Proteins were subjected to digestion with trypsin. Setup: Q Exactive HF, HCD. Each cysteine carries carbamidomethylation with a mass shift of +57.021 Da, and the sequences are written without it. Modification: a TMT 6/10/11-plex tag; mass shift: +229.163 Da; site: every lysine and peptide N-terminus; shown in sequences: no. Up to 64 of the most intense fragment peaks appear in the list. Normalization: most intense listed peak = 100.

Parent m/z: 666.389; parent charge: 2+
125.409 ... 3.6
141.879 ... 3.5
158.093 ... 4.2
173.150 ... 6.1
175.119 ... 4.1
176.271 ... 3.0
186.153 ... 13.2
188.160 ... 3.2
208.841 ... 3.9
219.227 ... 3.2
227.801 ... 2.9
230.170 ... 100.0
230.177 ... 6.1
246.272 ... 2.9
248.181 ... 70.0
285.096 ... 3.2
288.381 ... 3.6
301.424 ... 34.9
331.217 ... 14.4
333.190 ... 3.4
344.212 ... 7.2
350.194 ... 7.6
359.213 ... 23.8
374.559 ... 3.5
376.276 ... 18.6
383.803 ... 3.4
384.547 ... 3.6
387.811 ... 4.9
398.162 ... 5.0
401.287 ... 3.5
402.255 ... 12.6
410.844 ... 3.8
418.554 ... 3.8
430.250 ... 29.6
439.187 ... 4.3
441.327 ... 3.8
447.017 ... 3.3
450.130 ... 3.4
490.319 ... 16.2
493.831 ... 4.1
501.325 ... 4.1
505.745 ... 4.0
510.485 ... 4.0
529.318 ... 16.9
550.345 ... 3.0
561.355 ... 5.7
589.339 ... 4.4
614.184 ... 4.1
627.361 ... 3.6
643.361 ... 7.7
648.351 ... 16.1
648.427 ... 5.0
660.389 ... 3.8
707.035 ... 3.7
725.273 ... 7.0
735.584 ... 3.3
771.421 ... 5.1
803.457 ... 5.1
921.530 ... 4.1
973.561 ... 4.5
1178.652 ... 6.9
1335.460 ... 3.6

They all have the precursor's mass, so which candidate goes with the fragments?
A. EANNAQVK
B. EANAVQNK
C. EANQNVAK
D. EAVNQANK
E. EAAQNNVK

The answer is D. b and y ions with a match: 4 for A, 5 for B, 4 for C, 10 for D and 4 for E.

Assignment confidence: almost certain
Peak labels: 230.170 [cleaved tag]; 430.250 [b(2)]; 359.213 [b(1)]; 376.276 [y(1)]; 529.318 [b(3)]; 490.319 [y(2)]; 331.217 [a(1)]; 402.255 [a(2)]; 643.361 [b(4)]; 561.355 [y(3)]; 803.457 [y(5)]; 771.421 [b(5)]; 973.561 [y(7)]; 501.325 [a(3)]